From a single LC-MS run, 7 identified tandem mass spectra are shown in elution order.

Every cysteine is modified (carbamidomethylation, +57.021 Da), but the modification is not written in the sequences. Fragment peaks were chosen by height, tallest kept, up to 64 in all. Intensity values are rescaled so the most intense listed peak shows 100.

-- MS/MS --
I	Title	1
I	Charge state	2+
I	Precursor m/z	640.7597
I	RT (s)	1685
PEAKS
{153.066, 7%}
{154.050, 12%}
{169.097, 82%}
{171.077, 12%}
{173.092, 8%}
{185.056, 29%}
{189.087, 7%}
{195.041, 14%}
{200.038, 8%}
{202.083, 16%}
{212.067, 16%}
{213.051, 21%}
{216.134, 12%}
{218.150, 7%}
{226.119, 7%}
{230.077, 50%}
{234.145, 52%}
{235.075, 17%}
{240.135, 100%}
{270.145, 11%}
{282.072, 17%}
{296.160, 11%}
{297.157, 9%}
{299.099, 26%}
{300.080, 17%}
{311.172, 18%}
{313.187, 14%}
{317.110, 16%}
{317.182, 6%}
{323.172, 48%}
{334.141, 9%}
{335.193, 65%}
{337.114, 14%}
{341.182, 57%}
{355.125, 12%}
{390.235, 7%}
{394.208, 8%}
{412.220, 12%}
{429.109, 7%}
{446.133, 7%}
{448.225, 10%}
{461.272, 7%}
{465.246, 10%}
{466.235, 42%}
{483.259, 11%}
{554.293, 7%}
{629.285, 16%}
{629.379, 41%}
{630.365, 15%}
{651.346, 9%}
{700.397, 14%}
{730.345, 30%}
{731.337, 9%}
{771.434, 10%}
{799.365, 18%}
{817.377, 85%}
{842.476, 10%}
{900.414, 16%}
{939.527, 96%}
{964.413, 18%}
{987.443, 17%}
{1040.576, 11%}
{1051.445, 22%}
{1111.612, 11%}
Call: DNSM(+15.99)STYMTSK
Confidence in the match: firm
Matched intensity: 40%; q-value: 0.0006; Neutral mass: 1279.505 Da
Explained peaks: y2 at 234.145 | y3 at 335.193 | y4 at 466.235 | y6 at 730.345 | y7 at 817.377 | y8 at 964.413 | y9 at 1051.445 | b2 at 230.077 | b3 at 317.110 | y2-H2O at 216.134 | y3-H2O at 317.182 | y4-H2O at 448.225 | y7-H2O at 799.365 | y8-CH4SO at 900.414 | y9-CH4SO at 987.443 | b2-H2O at 212.067 | b2-NH3 at 213.051 | b3-H2O at 299.099 | b3-NH3 at 300.080 | b4-H2O at 446.133 | a2 at 202.083

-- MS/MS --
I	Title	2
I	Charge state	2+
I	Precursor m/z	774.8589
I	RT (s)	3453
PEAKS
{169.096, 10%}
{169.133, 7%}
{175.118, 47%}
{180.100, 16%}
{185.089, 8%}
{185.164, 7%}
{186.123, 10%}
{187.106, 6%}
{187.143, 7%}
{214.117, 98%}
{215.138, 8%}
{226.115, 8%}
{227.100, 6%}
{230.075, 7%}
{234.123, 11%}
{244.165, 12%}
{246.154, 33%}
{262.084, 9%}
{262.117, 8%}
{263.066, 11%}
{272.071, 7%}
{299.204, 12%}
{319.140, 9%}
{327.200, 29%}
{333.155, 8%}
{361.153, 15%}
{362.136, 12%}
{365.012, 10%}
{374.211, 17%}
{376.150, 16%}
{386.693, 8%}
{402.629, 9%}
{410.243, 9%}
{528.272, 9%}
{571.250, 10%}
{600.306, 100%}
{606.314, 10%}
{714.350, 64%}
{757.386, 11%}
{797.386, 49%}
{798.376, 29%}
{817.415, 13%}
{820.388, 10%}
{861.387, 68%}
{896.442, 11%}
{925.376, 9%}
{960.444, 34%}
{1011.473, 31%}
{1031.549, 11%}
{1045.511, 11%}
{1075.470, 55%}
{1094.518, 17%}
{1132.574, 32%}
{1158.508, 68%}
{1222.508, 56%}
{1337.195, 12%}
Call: GGVIM(+15.99)DVM(+15.99)NPEQAR
Confidence in the match: firm
Matched intensity: 70%; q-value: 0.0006; Neutral mass: 1547.703 Da
Explained peaks: y1 at 175.118 | y2 at 246.154 | y3 at 374.211 | y5 at 600.306 | y6 at 714.350 | y7 at 861.387 | y8 at 960.444 | y9 at 1075.470 | y10 at 1222.508 | b3 at 214.117 | b4 at 327.200 | y7-CH4SO at 797.386 | y9-CH4SO at 1011.473 | y10-CH4SO at 1158.508 | b6-H2O at 571.250 | a3 at 186.123 | a4 at 299.204 | int(PE) at 227.100 | int(M(+15.99)N) at 262.084 | int(M(+15.99)D) at 263.066 | int(VM(+15.99)N) at 361.153 | int(M(+15.99)DV) at 362.136 | int(IM(+15.99)D) at 376.150

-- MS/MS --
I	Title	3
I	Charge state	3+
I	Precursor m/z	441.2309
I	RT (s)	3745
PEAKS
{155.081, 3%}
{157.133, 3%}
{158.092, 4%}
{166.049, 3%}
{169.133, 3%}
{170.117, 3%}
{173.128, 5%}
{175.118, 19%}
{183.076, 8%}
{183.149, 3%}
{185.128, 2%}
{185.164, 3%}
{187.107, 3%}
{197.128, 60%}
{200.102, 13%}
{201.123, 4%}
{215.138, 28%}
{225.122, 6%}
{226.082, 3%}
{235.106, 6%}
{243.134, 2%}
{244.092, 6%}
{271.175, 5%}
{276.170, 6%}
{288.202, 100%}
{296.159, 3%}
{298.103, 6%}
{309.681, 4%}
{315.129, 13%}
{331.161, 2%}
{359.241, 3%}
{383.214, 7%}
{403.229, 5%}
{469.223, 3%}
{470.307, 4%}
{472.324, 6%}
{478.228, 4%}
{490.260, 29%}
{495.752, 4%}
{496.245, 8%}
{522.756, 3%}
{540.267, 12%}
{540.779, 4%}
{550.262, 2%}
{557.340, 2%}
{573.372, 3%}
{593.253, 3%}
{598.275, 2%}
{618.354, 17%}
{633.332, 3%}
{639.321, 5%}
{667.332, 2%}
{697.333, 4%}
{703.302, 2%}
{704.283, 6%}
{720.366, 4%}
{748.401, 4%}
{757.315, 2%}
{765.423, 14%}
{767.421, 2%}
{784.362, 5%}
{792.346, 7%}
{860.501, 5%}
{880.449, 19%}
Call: EIAQDFKSDLR
Confidence in the match: firm
Matched intensity: 61%; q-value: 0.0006; Neutral mass: 1320.671 Da
Explained peaks: y1 at 175.118 | y2 at 288.202 | y3 at 403.229 | y4 at 490.260 | y5 at 618.354 | y5 2+ at 309.681 | y6 at 765.423 | y6 2+ at 383.214 | y7 at 880.449 | b2 at 243.134 | y1-NH3 at 158.092 | y2-NH3 at 271.175 | y6-NH3 at 748.401 | y8-H2O 2+ at 495.752 | y8-NH3 2+ at 496.245 | b2-H2O at 225.122 | b3-H2O at 296.159 | a2 at 215.138 | int(IA-CO) at 157.133 | int(IA) at 185.128 | int(AQ) at 200.102 | int(QD) at 244.092 | int(FK) at 276.170 | int(AQD) at 315.129 | int(KSD) at 331.161 | int(DFKS) at 478.228

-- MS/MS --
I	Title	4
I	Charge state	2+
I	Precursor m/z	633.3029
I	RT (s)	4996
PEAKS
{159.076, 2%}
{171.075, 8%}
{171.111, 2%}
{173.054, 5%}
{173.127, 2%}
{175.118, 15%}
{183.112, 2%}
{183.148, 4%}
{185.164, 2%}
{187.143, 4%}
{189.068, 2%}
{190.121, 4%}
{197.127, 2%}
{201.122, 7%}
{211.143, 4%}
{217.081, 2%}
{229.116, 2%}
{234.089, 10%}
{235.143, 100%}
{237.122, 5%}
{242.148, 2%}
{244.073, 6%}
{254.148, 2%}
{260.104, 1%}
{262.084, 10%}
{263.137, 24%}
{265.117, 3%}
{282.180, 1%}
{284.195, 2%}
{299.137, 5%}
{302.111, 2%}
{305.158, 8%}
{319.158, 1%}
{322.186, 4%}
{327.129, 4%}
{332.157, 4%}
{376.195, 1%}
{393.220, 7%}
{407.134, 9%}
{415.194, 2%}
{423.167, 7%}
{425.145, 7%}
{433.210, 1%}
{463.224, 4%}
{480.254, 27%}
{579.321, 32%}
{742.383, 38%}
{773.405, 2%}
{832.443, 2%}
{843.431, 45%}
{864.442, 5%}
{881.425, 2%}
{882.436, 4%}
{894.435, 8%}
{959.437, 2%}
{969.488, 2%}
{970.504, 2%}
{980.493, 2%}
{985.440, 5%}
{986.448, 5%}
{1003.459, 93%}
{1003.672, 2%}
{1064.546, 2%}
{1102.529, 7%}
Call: YVCTYVSAFR
Confidence in the match: firm
Matched intensity: 80%; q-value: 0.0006; Neutral mass: 1264.591 Da
Explained peaks: y1 at 175.118 | y2 at 322.186 | y3 at 393.220 | y4 at 480.254 | y5 at 579.321 | y6 at 742.383 | y7 at 843.431 | y8 at 1003.459 | y9 at 1102.529 | b2 at 263.137 | b3 at 423.167 | y2-NH3 at 305.158 | y3-NH3 at 376.195 | y4-NH3 at 463.224 | a2 at 235.143 | int(SA) at 159.076 | int(CT-CO) at 234.089 | int(TY-CO) at 237.122 | int(CT-H2O) at 244.073 | int(VC) at 260.104 | int(CT) at 262.084 | int(TY) at 265.117 | int(CTY-H2O) at 407.134 | int(CTY) at 425.145

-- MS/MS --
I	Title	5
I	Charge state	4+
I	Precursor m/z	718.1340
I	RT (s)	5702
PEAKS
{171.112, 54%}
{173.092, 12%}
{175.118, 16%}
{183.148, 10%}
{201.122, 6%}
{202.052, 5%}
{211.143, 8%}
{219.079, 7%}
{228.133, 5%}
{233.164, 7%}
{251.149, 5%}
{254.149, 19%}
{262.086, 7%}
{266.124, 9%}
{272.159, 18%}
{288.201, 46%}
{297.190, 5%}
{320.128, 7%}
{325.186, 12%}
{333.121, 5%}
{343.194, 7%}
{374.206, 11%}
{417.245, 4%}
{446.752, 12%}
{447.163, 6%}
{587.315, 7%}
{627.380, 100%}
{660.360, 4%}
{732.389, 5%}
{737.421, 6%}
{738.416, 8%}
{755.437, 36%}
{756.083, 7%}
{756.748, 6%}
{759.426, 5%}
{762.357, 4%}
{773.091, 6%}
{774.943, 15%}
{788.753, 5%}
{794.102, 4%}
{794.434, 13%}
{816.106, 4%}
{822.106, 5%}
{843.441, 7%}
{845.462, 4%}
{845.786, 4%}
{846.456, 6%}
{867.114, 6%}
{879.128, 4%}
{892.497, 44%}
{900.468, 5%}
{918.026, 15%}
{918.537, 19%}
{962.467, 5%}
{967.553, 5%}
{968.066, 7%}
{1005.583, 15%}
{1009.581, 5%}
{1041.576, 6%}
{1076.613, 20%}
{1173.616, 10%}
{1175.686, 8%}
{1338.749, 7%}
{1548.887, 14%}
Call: AVTAM(+15.99)NGQM(+15.99)VGTKPIYVALHQPIEIR
Confidence in the match: firm
Matched intensity: 78%; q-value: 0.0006; Neutral mass: 2868.507 Da
Explained peaks: y1 at 175.118 | y2 at 288.201 | y3 at 417.245 | y5 at 627.380 | y6 at 755.437 | y7 at 892.497 | y7 2+ at 446.752 | y8 at 1005.583 | y9 at 1076.613 | y10 at 1175.686 | y11 at 1338.749 | y13 at 1548.887 | y13 2+ at 774.943 | y16 2+ at 918.026 | y17 2+ at 967.553 | y20 3+ at 756.083 | y21 3+ at 794.102 | y24 3+ at 900.468 | b2 at 171.112 | b3 at 272.159 | b4 at 343.194 | y6-H2O at 737.421 | y6-NH3 at 738.416 | b3-H2O at 254.149 | b4-H2O at 325.186 | int(TA) at 173.092 | int(PI-CO) at 183.148 | int(VT) at 201.122 | int(PI) at 211.143 | int(AM(+15.99)) at 219.079 | int(LH) at 251.149 | int(M(+15.99)N) at 262.086 | int(HQ) at 266.124 | int(TAM(+15.99)) at 320.128 | int(AM(+15.99)N) at 333.121 | int(PIY) at 374.206 | int(M(+15.99)NGQ) at 447.163

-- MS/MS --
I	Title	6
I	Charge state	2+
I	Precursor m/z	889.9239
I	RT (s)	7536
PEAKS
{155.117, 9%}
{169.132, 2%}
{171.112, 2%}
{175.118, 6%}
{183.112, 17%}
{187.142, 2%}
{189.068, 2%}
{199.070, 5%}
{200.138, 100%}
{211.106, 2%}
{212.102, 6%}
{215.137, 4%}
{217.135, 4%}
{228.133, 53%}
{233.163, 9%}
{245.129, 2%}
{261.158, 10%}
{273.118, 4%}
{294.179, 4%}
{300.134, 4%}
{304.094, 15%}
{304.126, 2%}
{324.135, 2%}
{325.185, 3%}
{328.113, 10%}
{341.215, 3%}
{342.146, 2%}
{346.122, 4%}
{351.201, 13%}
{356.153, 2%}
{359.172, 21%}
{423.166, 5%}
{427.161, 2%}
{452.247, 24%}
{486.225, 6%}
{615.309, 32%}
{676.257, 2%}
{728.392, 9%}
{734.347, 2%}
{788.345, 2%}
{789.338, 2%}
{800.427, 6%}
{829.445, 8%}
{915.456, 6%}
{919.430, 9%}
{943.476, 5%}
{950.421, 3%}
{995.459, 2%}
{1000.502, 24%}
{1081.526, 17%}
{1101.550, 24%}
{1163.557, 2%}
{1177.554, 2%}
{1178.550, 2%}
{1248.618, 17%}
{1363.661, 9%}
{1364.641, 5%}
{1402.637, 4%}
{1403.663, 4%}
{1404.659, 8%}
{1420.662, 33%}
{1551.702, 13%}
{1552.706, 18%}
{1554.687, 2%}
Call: NLMGDFTGNTIYTGFK
Confidence in the match: firm
Matched intensity: 69%; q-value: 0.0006; Neutral mass: 1777.833 Da
Explained peaks: y2 at 294.179 | y3 at 351.201 | y4 at 452.247 | y5 at 615.309 | y6 at 728.392 | y7 at 829.445 | y8 at 943.476 | y9 at 1000.502 | y10 at 1101.550 | y11 at 1248.618 | y13 at 1420.662 | y14 at 1551.702 | b2 at 228.133 | b3 at 359.172 | b2-NH3 at 211.106 | b3-NH3 at 342.146 | a2 at 200.138 | int(TI-CO) at 187.142 | int(MG) at 189.068 | int(TI) at 215.137 | int(LM-CO) at 217.135 | int(LM) at 245.129 | int(TGN) at 273.118 | int(MGD) at 304.094 | y14 iso1 at 1552.706

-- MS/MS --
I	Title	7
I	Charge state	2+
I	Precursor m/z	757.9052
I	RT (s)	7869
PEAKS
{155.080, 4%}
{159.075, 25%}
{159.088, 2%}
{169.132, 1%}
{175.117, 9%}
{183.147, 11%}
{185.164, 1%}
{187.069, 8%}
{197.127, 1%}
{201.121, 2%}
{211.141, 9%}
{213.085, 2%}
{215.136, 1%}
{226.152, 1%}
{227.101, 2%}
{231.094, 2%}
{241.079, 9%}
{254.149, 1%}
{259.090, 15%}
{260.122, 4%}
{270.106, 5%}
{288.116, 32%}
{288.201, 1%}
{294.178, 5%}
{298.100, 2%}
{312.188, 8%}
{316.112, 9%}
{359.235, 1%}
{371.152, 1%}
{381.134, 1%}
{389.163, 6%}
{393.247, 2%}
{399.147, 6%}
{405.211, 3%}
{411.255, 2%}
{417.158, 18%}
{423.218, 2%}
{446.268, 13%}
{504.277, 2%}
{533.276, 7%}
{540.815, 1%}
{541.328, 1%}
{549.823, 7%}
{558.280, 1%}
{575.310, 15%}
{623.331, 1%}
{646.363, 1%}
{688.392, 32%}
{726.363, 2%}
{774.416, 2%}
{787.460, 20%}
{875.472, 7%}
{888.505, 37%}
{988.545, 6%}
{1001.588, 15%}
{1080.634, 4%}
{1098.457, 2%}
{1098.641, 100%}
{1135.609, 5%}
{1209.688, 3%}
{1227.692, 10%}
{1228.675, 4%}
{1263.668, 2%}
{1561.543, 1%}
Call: TGEEPLTVLESAIR
Confidence in the match: firm
Matched intensity: 87%; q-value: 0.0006; Neutral mass: 1513.796 Da
Explained peaks: y1 at 175.117 | y2 at 288.201 | y3 at 359.235 | y4 at 446.268 | y5 at 575.310 | y6 at 688.392 | y7 at 787.460 | y8 at 888.505 | y9 at 1001.588 | y10 at 1098.641 | y10 2+ at 549.823 | y11 at 1227.692 | b2 at 159.075 | b3 at 288.116 | b4 at 417.158 | y5-NH3 at 558.280 | y10-H2O at 1080.634 | y10-H2O 2+ at 540.815 | b3-H2O at 270.106 | b4-H2O at 399.147 | a3 at 260.122 | a4 at 389.163 | int(PL-CO) at 183.147 | int(GE) at 187.069 | int(LT-H2O) at 197.127 | int(TV) at 201.121 | int(PL) at 211.141 | int(LT) at 215.136 | int(EP) at 227.101 | int(EE-CO) at 231.094 | int(EE-H2O) at 241.079 | int(EE) at 259.090 | int(PLT-H2O) at 294.178 | int(GEE-H2O) at 298.100 | int(PLT) at 312.188 | int(GEE) at 316.112 | int(PLTV) at 411.255

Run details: The digesting enzyme was trypsin. Instrument: Q Exactive (fragmentation by HCD).